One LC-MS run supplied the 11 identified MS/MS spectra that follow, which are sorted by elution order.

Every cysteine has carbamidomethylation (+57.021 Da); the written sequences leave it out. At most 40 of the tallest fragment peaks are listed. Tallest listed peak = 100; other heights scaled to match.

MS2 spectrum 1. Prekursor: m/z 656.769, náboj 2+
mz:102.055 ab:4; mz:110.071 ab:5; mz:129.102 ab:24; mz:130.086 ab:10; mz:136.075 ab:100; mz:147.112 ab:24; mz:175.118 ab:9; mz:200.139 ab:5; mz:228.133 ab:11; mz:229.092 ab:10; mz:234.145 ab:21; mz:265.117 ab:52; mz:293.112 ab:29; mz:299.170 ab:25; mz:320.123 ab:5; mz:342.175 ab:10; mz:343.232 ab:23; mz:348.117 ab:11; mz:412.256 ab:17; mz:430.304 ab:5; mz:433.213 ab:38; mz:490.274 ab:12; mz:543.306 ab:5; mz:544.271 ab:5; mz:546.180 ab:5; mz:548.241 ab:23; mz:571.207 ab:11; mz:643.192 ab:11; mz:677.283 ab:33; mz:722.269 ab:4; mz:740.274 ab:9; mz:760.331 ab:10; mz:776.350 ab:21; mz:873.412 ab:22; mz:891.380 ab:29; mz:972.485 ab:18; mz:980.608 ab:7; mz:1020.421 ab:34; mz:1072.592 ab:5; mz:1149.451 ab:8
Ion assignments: 136.08 imm. Y, 265.12 a2+, 433.21 y4+, 1020.42 y9+, 677.28 y6+, 891.38 y8+, 293.11 b2+, 548.24 y5+, 776.35 y7+, 175.12 y1+, 1149.45 y10+, 102.06 imm. E
First choice: YEEDVEDSGNR (prob. 0.99)
Molecular formula: C52H77N15O25; Measured neutral mass: 1311.523 Da
Probably co-isolated: NNIVIQNDNNR [z=2] - 229.09 b2+, 342.18 b3+, 760.33 y6+, 873.41 y7+, 972.49 y8+

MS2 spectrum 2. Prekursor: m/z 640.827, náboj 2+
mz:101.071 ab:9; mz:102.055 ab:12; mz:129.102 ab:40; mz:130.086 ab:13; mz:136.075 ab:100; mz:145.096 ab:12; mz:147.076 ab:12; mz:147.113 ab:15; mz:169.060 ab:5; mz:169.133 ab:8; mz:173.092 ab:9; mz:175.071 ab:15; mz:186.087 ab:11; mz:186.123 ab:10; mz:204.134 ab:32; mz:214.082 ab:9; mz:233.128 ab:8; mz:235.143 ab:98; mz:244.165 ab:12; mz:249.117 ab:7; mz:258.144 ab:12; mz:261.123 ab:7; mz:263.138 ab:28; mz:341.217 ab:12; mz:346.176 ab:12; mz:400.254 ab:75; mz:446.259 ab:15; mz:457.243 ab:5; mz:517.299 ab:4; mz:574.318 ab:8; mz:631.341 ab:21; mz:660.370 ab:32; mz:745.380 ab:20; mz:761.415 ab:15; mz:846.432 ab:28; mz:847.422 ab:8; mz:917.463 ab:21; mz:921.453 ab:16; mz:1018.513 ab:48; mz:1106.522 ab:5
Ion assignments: 136.08 imm. Y, 235.14 a2+, 1018.51 y11+, 129.10 y1-H2O+, 846.43 y9+, 263.14 b2+, 631.34 y7+, 917.46 y10+, 745.38 y8+, 446.26 y4+, 147.11 y1+, 130.09 y1-NH3+, 346.18 b3-H2O+, 145.10 int(TA-CO), 102.06 imm. E, 258.14 y2-H2O+, 186.09 int(GGA), 173.09 int(TA), 574.32 y6+, 517.30 y5+
First choice: YVTATNGGAGIEK (prob. 0.99)
Molecular formula: C55H89N15O20; Measured neutral mass: 1279.639 Da

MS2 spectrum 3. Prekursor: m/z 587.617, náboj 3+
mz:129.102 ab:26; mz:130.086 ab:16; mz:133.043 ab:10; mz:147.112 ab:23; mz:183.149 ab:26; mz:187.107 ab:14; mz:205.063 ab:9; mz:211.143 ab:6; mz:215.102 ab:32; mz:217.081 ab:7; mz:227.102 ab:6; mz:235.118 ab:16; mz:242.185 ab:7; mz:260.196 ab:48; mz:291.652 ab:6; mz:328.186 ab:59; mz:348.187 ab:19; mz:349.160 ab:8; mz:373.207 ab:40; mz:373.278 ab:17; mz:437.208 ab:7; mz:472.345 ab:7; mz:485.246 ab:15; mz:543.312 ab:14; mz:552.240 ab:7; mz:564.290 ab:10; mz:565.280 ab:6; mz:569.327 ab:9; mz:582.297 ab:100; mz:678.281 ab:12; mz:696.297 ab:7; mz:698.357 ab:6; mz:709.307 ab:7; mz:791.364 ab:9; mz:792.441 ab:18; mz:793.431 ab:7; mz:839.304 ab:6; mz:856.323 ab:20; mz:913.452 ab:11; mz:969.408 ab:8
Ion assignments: 582.30 y5+, 129.10 y1-H2O+, 183.15 a2+, 147.11 y1+, 348.19 y3+, 792.44 y7+, 130.09 y1-NH3+, 485.25 y4+, 133.04 imm. C(cam), 564.29 y5-H2O+, 791.36 b8-H2O+, 969.41 b9+, 349.16 int(PHN), 552.24 int(PPNQD), 291.65 y5++, 211.14 b2+
First choice: IPPNQDGSCPIPHNSK (prob. 0.90)
Molecular formula: C74H117N23O25S; Measured neutral mass: 1759.829 Da

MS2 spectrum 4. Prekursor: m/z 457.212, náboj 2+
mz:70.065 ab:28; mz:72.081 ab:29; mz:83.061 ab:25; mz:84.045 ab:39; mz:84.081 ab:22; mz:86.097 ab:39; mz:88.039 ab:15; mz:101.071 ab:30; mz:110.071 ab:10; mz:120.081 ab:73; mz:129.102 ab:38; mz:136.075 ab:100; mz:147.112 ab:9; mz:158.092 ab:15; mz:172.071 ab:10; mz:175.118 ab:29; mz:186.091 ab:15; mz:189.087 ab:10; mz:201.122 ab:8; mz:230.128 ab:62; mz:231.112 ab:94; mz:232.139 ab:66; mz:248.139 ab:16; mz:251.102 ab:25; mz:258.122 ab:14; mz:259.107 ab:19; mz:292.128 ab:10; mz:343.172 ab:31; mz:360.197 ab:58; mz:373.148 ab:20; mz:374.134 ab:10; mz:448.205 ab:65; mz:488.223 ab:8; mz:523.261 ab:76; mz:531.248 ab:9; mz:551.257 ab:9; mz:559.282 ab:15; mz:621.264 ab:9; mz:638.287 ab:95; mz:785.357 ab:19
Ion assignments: 136.08 imm. Y, 638.29 y5+, 523.26 y4+, 120.08 imm. F, 232.14 y2+, 448.21 prec-H2O++, 360.20 y3+, 84.05 imm. Q-NH3, 343.17 y3-NH3+, 101.07 a1+, 175.12 y1+, 373.15 b3-H2O+, 259.11 b2-NH3+, 785.36 y6+, 248.14 a2+, 158.09 y1-NH3+, 88.04 imm. D, 258.12 b2-H2O+, 374.13 b3-NH3+, 292.13 int(YQ), 621.26 y5-NH3+
First choice: QFDYQGR (prob. 0.99)
Molecular formula: C40H56N12O13; Measured neutral mass: 912.409 Da

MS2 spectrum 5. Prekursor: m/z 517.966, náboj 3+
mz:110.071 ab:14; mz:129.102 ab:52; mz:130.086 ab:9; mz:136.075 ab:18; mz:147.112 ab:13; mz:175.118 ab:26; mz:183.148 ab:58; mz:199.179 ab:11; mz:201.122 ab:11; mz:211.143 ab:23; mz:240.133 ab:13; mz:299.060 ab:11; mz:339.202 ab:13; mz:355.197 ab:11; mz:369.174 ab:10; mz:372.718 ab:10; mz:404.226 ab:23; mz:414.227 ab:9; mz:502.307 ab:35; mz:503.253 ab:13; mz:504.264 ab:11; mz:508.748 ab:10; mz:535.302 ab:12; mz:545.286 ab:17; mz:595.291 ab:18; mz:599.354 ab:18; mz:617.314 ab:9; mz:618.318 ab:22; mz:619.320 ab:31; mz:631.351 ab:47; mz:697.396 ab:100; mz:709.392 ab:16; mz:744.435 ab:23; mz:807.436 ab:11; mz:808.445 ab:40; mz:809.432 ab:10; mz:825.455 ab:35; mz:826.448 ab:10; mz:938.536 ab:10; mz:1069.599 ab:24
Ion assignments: 129.10 y1-H2O+, 631.35 y5+, 808.45 b8+, 502.31 y4+, 1069.60 y9+, 744.44 y6+, 599.35 y10++, 709.39 b7+, 147.11 y1+, 535.30 y9++, 355.20 b4+, 372.72 y6++, 130.09 y1-NH3+
First choice: SGPIKPEVLEAQRK (prob. 0.99)
Molecular formula: C68H118N20O21; Measured neutral mass: 1550.876 Da

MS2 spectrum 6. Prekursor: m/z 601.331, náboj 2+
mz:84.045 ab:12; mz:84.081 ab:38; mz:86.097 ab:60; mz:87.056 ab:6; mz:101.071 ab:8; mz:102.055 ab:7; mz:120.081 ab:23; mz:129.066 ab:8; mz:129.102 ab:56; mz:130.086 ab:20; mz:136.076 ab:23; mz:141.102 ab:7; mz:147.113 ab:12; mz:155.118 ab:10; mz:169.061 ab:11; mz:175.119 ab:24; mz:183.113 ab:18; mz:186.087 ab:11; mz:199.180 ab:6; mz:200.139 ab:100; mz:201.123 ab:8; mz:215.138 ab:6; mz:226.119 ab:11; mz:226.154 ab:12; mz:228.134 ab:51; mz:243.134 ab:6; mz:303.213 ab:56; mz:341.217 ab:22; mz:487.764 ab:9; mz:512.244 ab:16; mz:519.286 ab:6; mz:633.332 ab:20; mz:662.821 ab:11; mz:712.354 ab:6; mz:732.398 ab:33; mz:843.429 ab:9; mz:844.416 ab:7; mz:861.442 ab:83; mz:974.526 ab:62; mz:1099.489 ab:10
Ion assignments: 200.14 a2+, 861.44 y7+, 974.53 y8+, 86.10 imm. L/I, 303.21 y2+, 228.13 b2+, 84.08 imm. K-NH3, 732.40 y6+, 175.12 y1+, 341.22 b3+, 633.33 y5+, 84.05 imm. E-H2O, 487.76 y8++, 843.43 y7-H2O+, 102.06 imm. E, 844.42 y7-NH3+, 215.14 int(IE-CO), 87.06 a1+, 519.29 y4+, 243.13 int(IE)
First choice: NLIEVNTDKR (prob. 0.99)
Molecular formula: C50H88N16O18; Measured neutral mass: 1200.647 Da

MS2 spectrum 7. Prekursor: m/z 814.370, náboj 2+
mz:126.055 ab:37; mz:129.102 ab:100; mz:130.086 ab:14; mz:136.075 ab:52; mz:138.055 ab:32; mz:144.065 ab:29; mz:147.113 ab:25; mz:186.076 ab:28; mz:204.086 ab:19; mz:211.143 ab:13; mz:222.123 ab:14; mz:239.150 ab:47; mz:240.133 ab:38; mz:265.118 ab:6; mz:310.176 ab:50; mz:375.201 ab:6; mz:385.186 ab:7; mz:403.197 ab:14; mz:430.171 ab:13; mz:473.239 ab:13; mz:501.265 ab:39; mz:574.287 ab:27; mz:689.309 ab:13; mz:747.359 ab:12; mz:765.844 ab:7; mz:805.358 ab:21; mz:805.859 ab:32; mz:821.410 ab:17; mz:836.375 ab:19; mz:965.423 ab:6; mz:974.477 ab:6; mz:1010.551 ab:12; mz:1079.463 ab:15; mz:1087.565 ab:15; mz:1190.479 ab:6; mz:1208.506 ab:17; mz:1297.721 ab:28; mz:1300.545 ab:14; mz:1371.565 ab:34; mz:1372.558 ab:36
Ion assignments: 129.10 y1-H2O+, 136.08 imm. Y, 310.18 y2+, 239.15 b2-H2O+, 240.13 b2-NH3+, 1372.56 y10+ isotope, 1371.57 y10+, 805.86 prec-NH3++, 574.29 y4+, 147.11 y1+, 805.36 prec-H2O++, 836.38 y6+, 1208.51 y9+, 1079.46 y8+, 130.09 y1-NH3+, 1300.55 b10-H2O+, 403.20 b3-NH3+, 473.24 y3+, 689.31 y5+, 965.42 y7+, 265.12 int(TY)
First choice: QKYENEFDTYYK (prob. 0.99)
Molecular formula: C75H102N16O25; Measured neutral mass: 1626.725 Da

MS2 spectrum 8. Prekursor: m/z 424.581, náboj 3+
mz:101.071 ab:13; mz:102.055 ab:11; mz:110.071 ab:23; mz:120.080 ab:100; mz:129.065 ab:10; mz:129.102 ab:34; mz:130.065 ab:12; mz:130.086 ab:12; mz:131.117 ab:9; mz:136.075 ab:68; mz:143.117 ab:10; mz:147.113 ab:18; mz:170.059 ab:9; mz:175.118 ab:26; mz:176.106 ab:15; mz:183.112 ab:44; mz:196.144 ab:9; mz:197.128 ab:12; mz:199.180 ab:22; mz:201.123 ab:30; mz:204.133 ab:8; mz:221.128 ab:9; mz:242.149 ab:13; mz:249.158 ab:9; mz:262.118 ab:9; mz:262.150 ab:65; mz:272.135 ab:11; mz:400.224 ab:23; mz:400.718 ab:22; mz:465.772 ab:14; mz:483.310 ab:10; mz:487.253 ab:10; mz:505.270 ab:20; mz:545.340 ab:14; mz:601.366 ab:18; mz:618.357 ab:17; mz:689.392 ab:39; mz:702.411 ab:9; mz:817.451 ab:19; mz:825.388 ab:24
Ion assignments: 262.15 y2+, 689.39 y6+, 201.12 a2+, 175.12 y1+, 400.22 y7-H2O++, 400.72 y7-NH3++, 505.27 y4+, 817.45 y7+, 618.36 y5+, 465.77 y8++, 101.07 imm. Q, 102.06 a1+
First choice: EVLLQAIKDSR (prob. 0.99)
Molecular formula: C55H98N16O18; Measured neutral mass: 1270.721 Da

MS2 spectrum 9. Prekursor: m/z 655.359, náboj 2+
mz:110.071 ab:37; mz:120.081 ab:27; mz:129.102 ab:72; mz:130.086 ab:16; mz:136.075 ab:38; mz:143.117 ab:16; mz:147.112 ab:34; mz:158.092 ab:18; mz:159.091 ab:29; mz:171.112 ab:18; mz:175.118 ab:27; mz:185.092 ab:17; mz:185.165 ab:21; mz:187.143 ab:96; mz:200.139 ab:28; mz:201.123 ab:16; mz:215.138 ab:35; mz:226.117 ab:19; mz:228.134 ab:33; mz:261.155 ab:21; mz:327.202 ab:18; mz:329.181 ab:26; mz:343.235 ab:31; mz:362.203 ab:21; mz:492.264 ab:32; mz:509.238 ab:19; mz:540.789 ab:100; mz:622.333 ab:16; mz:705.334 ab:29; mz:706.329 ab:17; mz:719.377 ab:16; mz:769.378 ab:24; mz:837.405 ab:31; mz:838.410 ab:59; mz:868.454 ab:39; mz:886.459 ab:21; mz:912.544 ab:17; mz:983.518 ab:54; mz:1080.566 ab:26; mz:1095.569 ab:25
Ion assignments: 187.14 a2+, 129.10 y1-H2O+, 868.45 y7+, 110.07 imm. H, 215.14 b2+, 147.11 y1+, 329.18 b3+, 1095.57 y9+, 769.38 y6+, 327.20 int(NLV), 622.33 y5-H2O+, 130.09 y1-NH3+
First choice: TLNLVEELNHK (prob. 0.99)
Molecular formula: C57H96N16O19; Measured neutral mass: 1308.703 Da

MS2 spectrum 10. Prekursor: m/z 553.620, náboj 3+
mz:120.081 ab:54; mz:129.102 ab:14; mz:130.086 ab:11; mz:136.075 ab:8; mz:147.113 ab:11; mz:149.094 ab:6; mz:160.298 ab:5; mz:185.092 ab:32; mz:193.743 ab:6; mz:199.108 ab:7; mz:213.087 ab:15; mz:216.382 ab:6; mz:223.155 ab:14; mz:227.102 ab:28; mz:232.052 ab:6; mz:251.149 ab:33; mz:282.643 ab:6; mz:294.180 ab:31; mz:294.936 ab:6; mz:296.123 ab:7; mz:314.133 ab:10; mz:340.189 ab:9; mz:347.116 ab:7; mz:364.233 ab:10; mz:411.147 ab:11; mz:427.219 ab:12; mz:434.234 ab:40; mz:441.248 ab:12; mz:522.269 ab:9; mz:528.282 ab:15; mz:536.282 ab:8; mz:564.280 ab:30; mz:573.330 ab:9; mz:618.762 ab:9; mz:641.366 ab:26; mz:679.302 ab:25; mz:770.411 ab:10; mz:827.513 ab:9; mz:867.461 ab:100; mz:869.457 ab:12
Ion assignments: 867.46 y7+, 120.08 imm. F, 434.23 y7++, 251.15 int(IH), 185.09 a2+, 294.18 y2+, 564.28 int(PDTIH), 227.10 int(PE), 641.37 y5+, 679.30 b6+, 528.28 y4+, 213.09 b2+, 129.10 y1-H2O+, 223.16 int(IH-CO), 427.22 int(PDTI), 441.25 y3+, 147.11 y1+, 411.15 b4-H2O+, 130.09 y1-NH3+, 770.41 y6+, 364.23 int(IHL), 314.13 int(PDT), 340.19 int(LPE), 199.11 int(PE-CO), 296.12 int(PDT-H2O)
First choice: DPDTIHLPELSFFK (prob. 0.99)
Molecular formula: C78H115N17O23; Measured neutral mass: 1657.838 Da

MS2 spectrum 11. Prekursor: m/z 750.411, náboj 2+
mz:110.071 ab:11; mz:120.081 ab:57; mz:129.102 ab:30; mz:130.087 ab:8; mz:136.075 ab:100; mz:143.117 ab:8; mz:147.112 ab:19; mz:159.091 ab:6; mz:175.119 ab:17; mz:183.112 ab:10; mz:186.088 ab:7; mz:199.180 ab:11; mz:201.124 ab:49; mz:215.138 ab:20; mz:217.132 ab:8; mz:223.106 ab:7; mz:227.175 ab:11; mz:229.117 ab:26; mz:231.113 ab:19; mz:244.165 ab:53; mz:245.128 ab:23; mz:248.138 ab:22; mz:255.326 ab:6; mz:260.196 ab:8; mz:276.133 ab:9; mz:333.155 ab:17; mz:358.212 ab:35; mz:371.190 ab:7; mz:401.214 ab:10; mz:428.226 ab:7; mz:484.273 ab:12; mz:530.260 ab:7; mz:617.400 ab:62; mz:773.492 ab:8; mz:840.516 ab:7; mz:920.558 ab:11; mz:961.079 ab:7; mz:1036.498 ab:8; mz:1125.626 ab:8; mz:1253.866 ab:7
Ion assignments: 136.08 imm. Y, 617.40 y5+, 120.08 imm. F, 201.12 a2+, 358.21 int(PFL), 129.10 y1-H2O+, 229.12 b2+, 245.13 int(PF), 147.11 y1+, 199.18 int(LL-CO), 227.18 int(LL), 920.56 y8+, 401.21 int(FGVP), 773.49 y7+, 260.20 y2+, 217.13 int(PF-CO), 130.09 y1-NH3+
First choice: EVYSTFGVPFLLK (prob. 0.99)
Molecular formula: C74H110N14O19; Measured neutral mass: 1498.807 Da

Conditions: The origin of the sample is Mytilus edulis. Enzyme used for proteolysis: trypsin. What were the spectra measured on? Q Exactive.